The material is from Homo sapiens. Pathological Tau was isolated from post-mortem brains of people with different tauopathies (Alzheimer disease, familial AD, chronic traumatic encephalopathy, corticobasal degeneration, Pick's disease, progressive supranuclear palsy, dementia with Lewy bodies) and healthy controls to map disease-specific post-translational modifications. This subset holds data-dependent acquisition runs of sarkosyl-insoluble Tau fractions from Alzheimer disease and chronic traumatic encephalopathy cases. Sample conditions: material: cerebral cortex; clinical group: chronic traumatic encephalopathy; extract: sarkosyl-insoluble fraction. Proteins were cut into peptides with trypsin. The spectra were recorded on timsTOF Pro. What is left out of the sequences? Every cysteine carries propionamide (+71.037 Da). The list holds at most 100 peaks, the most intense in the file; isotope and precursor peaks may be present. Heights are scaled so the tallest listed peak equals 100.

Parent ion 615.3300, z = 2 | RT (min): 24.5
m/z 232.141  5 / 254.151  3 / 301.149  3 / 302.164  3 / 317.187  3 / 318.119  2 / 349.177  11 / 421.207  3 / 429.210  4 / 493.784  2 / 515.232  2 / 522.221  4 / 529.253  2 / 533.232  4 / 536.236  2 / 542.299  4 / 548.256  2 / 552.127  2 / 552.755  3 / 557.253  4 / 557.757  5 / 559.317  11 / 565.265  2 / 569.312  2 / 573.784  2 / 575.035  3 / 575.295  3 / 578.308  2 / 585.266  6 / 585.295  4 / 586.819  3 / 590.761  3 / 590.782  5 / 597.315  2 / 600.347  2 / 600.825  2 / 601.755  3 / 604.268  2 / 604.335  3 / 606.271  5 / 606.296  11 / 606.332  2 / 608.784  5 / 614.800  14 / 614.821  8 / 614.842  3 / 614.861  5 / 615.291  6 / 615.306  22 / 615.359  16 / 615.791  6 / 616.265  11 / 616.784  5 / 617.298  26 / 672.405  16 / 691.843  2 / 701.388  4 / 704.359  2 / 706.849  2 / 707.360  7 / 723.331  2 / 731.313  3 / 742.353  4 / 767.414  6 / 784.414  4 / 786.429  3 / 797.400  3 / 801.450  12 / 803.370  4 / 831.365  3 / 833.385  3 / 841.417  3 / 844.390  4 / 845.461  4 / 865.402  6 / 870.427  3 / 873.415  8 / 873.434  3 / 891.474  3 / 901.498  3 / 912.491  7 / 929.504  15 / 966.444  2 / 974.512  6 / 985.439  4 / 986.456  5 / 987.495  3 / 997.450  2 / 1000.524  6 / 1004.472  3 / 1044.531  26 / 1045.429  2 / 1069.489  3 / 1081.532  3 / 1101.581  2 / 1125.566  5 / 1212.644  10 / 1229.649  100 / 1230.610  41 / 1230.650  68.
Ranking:
- GKDQELLEAAR (99%)
PTMs: none | Molecular formula: C51H88N16O19 | Intensity explained: 39% | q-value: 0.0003 | Protein match: Ankyrin repeat and sterile alpha motif domain-containing protein 1B (ANKS1B, Q7Z6G8) | Residues: 2-12 | Taxon: Homo sapiens | Neutral mass: 1228.645 Da | Order taken from the database: A9-R11
Fragment assignments:
301.149,b3
317.187,y3
429.210,b4
542.299,y5-NH3
559.317,y5
578.308,y10-NH3++
586.819,y10++
606.332,p-H2O++
672.405,y6
784.414,b7
801.450,y7
912.491,y8-NH3
929.504,y8
1044.531,y9
1229.649,p
1230.650,p iso1